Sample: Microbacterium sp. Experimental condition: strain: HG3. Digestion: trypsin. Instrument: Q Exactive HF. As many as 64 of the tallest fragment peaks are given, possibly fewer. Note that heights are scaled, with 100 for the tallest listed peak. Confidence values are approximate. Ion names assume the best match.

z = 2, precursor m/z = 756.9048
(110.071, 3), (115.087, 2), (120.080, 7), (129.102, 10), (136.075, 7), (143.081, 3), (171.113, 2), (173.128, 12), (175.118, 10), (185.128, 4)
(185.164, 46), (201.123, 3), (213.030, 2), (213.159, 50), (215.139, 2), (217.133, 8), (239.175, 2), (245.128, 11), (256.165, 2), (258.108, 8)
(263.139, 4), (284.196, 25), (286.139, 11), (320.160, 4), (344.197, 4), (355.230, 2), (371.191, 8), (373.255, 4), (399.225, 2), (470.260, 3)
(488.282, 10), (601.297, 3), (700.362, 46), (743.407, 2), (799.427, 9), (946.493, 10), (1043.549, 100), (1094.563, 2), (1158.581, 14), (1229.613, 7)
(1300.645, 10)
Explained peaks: 1043.549 y9 | 213.159 b2 | 185.164 a2 | 700.362 y6 | 284.196 b3 | 1158.581 y10 | 245.128 internal PF | 175.118 y1 | 488.282 y4 | 946.493 y8 | 1300.645 y12 | 799.427 y7 | 217.133 internal PF-CO | 258.108 internal AAD | 371.191 internal LAAD | 1229.613 y11 | 120.080 immonium F | 373.255 y3 | 185.128 internal LA | 344.197 internal PFV | 143.081 internal AA | 470.260 b5 | 256.165 internal LAA | 115.087 internal AA-CO | 355.230 b4
Putative IDs:
1) VLAADPFVPDDVVR [0.99]
Elemental formula: C69H109N17O21
Monoisotopic mass: 1511.7984 Da
Matched intensity: 85%
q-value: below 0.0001
Observed mass: 1511.795 Da
Residues whose order the peaks leave open: V1-L2, P9-D10